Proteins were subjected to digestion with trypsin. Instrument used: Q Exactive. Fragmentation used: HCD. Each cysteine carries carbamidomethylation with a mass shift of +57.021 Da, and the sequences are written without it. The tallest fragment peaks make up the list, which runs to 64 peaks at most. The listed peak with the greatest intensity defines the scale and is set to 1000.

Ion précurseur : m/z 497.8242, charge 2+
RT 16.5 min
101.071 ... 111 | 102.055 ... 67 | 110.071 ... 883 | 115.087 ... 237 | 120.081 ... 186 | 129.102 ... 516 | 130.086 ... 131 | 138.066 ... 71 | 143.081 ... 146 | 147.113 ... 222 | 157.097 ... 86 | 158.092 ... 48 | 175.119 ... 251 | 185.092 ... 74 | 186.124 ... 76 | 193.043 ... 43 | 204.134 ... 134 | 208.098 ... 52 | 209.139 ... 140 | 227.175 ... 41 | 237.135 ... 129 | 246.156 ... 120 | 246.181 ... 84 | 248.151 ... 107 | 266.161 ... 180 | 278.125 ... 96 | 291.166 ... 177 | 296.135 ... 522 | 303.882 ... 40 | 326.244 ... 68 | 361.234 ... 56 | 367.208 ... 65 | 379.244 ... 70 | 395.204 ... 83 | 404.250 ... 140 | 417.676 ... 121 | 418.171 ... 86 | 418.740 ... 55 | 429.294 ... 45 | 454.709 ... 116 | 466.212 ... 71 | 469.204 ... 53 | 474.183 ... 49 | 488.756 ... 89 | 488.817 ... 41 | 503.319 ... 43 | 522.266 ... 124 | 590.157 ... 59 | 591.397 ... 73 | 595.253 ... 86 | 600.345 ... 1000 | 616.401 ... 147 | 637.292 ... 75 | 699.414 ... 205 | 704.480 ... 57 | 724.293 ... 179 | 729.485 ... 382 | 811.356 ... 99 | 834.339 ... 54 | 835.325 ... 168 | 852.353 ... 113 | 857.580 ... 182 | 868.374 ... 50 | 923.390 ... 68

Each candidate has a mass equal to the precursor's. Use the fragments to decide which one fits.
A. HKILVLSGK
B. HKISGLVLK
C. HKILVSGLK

A fits best. Matching the b and y ions to the spectrum gives 13 for A, 7 for B and 10 for C.

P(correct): 99%
Peaks accounted for:
- 147.113: y1+
- 204.134: y2+
- 291.166: y3+
- 404.250: y4+
- 503.319: y5+
- 616.401: y6+
- 729.485: y7+
- 857.580: y8+
- 429.294: y8++
- 266.161: b2+
- 379.244: b3+
- 591.397: b5+
- 704.480: b6+
- 129.102: y1-H2O+
- 130.086: y1-NH3+
- 186.124: y2-H2O+
- 248.151: b2-H2O+
- 361.234: b3-H2O+
- 488.817: p-H2O++
- 326.244: ILV internal
- 110.071: imm(H)